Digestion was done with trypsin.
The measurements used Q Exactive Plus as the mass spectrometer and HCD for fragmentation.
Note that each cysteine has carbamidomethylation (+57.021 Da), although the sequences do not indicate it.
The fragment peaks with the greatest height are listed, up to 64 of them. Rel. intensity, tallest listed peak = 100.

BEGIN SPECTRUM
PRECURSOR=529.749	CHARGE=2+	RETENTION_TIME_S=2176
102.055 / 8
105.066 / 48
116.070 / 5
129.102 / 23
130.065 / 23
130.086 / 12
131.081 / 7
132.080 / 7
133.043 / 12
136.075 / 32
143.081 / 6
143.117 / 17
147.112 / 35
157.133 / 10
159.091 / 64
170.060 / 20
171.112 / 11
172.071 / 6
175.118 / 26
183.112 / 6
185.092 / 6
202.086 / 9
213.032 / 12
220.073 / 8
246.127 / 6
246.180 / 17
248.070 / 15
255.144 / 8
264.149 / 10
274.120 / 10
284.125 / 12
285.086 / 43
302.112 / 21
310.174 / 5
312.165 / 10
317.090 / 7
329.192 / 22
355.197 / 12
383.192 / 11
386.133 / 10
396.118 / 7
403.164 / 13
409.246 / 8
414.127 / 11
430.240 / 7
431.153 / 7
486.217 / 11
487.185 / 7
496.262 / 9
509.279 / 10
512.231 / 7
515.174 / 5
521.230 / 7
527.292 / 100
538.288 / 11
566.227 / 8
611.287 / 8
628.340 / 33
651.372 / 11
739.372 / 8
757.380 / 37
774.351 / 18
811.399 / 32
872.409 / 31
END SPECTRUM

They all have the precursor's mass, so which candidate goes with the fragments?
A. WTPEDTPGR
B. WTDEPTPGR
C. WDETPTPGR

C; WDETPTPGR.

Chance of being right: 99%
Annotation: {"y1": 175.12, "y3": 329.19, "y4": 430.24, "y5": 527.29, "y5++": 264.15, "y6": 628.34, "y7": 757.38, "y8": 872.41, "b2": 302.11, "b3": 431.15, "y3-NH3": 312.17, "y5-H2O": 509.28, "y5-H2O++": 255.14, "y7-H2O": 739.37, "a2": 274.12, "a3": 403.16, "parent-NH3++": 521.23, "E immonium": 102.06, "W immonium": 159.09}
Further peaks fit a co-eluting peptide: SCCIEYVK [z=2] - y1 147.11, y2 246.18, b2 248.07, y3 409.25, y4 538.29, y5 651.37, y6 811.40